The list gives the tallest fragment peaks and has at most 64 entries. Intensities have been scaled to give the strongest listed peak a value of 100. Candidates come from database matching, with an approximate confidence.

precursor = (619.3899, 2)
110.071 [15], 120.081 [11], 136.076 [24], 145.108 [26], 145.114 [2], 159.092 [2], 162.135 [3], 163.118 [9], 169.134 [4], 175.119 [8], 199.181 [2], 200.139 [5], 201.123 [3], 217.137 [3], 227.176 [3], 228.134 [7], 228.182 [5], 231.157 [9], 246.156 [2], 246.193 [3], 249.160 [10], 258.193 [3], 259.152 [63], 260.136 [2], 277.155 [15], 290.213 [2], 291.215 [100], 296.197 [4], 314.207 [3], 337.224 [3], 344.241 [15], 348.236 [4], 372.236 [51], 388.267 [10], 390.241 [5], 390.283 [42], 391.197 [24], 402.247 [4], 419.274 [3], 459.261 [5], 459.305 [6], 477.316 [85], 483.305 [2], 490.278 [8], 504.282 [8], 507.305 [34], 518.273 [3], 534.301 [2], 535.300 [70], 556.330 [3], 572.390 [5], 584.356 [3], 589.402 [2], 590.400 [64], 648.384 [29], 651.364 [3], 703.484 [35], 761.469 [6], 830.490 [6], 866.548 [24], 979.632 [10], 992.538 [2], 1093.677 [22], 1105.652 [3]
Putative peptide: (itraq4)-NLYIISVK(itraq4)
Assignment confidence: 0.99
Modified residues: an iTRAQ 4-plex tag on the N-terminus and an iTRAQ 4-plex tag on K8; Molecular formula: C53[13C]6H100N12[15N]2O14; Calculated monoisotopic mass: 1236.7685 Da; Precursor mass error: -2.7 ppm; Backbone bonds with an ion: 7 of 7; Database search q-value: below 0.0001; Protein match: Large ribosomal subunit protein uL14 (Rpl23, P62830); Species: Mus musculus; Residues whose order the peaks leave open: none
Peaks accounted for: 291.215 -> y1, 477.316 -> y3, 535.300 -> b3, 590.400 -> y4, 259.152 -> b1, 372.236 -> b2, 390.283 -> y2, 703.484 -> y5, 507.305 -> a3, 648.384 -> b4, 145.108 -> intact tag, 136.076 -> immonium Y, 866.548 -> y6, 344.241 -> a2, 277.155 -> int. LY, 979.632 -> y7, 249.160 -> int. LY-CO, 231.157 -> a1, 459.305 -> y3-H2O, 830.490 -> b6-H2O, 761.469 -> b5, 572.390 -> y4-H2O, 390.241 -> int. LYI, 296.197 -> int. IIS-H2O, 227.176 -> int. II, 518.273 -> b3-NH3, 201.123 -> int. IS, 314.207 -> int. IIS, 199.181 -> int. II-CO

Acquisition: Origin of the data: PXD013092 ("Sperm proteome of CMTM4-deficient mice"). The analysed material came from Mus musculus. Proteins were cut into peptides with trypsin. Instrument used: Q Exactive.